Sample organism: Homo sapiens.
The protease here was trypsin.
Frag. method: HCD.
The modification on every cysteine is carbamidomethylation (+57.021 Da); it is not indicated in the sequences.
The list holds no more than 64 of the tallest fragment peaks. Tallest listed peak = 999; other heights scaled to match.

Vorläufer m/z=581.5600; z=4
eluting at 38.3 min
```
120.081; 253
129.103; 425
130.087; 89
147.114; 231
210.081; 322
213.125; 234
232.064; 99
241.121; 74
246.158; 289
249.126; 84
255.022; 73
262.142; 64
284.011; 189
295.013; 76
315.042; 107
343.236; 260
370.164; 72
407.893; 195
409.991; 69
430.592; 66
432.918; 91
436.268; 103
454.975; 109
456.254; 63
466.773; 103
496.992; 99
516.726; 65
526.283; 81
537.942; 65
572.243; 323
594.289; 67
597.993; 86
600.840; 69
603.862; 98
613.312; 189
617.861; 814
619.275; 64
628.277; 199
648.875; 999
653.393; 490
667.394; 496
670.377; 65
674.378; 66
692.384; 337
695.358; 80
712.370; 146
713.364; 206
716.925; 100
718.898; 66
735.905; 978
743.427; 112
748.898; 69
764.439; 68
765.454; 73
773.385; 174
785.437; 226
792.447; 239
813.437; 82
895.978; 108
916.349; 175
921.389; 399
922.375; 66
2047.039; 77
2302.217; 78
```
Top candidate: (+42.01)-RPTSNGVVSSPNSTSRPTLPVK
How sure: good, 90%
Mods: acetylation on the N-terminus | Calculated mass: 2322.2292 Da | Precursor mass error: -7.9 ppm | Taxon: Homo sapiens | Observed mass: 2322.211 Da | Order not shown by the fragments: R1-V7, P11-L19, P20-V21
Peak assignments:
```
120.081; 253 "?"
129.103; 425 "y1-H2O"
130.087; 89 "y1-NH3"
147.114; 231 "y1"
210.081; 322 "?"
213.125; 234 "?"
232.064; 99 "?"
241.121; 74 "?"
246.158; 289 "?"
249.126; 84 "?"
255.022; 73 "?"
262.142; 64 "?"
284.011; 189 "?"
295.013; 76 "?"
315.042; 107 "?"
343.236; 260 "y3"
370.164; 72 "?"
407.893; 195 "?"
409.991; 69 "?"
430.592; 66 "?"
432.918; 91 "y12+++"
436.268; 103 "?"
454.975; 109 "?"
456.254; 63 "?"
466.773; 103 "?"
496.992; 99 "?"
516.726; 65 "?"
526.283; 81 "?"
537.942; 65 "?"
572.243; 323 "?"
594.289; 67 "?"
597.993; 86 "?"
600.840; 69 "?"
603.862; 98 "?"
613.312; 189 "?"
617.861; 814 "?"
619.275; 64 "?"
628.277; 199 "?"
648.875; 999 "y12++"
653.393; 490 "?"
667.394; 496 "?"
670.377; 65 "?"
674.378; 66 "?"
692.384; 337 "y13++"
695.358; 80 "?"
712.370; 146 "?"
713.364; 206 "?"
716.925; 100 "?"
718.898; 66 "?"
735.905; 978 "y14++"
743.427; 112 "?"
748.898; 69 "?"
764.439; 68 "?"
765.454; 73 "?"
773.385; 174 "?"
785.437; 226 "y15++"
792.447; 239 "?"
813.437; 82 "?"
895.978; 108 "?"
916.349; 175 "?"
921.389; 399 "?"
922.375; 66 "?"
2047.039; 77 "?"
2302.217; 78 "?"
```